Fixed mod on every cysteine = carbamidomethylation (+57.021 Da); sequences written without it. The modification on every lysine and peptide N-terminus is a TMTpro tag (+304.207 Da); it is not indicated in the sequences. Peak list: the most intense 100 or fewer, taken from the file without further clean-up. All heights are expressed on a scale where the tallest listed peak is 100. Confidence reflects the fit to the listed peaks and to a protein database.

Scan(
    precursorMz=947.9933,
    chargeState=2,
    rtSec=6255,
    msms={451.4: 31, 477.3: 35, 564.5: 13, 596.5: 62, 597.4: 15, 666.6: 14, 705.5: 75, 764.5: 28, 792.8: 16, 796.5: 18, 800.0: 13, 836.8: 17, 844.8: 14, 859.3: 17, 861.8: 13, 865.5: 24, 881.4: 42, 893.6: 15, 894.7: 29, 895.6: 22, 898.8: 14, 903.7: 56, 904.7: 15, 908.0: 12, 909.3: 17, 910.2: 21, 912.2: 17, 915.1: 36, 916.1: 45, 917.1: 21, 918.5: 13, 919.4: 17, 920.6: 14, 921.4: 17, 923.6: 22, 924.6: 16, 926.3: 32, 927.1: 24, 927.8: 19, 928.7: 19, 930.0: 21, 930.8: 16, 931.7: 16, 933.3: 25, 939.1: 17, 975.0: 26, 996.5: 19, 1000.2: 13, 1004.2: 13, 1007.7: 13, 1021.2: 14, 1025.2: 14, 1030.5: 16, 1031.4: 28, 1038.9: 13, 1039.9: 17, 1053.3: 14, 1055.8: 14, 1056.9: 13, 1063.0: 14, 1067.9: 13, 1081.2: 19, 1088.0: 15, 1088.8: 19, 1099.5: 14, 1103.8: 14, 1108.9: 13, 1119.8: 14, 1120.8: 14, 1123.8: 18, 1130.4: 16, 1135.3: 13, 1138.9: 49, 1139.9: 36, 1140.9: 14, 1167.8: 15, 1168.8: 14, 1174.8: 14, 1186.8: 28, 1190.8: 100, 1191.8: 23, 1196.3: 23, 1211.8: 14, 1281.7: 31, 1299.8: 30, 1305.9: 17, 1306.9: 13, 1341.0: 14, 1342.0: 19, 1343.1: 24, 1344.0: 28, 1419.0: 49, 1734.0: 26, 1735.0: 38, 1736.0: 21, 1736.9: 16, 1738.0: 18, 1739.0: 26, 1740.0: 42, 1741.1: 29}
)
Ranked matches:
1) GDLDSCFSLPNIPR	95%
Backbone bonds with an ion: 7 of 13 | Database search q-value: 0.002 | Source protein: DENN domain-containing protein 1C (DENND1C, Q8IV53) | Position in protein: 589-602 | Measured neutral mass: 1893.972 Da
Fragment annotation: 596.5 y5, 796.5 y7, 1103.8 y9, 1190.8 y10, 1305.9 y11, 1419.0 y12, 477.3 b2, 705.5 b4, 1186.8 b8, 1299.8 b9, 1281.7 b9-H2O, 764.5 a5, 939.1 prec-H2O++, 597.4 y5 13C, 1191.8 y10 13C, 1306.9 y11 13C

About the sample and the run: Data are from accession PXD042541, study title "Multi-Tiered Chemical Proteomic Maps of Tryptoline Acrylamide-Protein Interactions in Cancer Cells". organism=Homo sapiens. The proteins had been digested by trypsin. Fragmented using CID. Fragment tolerance: 0.5 m/z.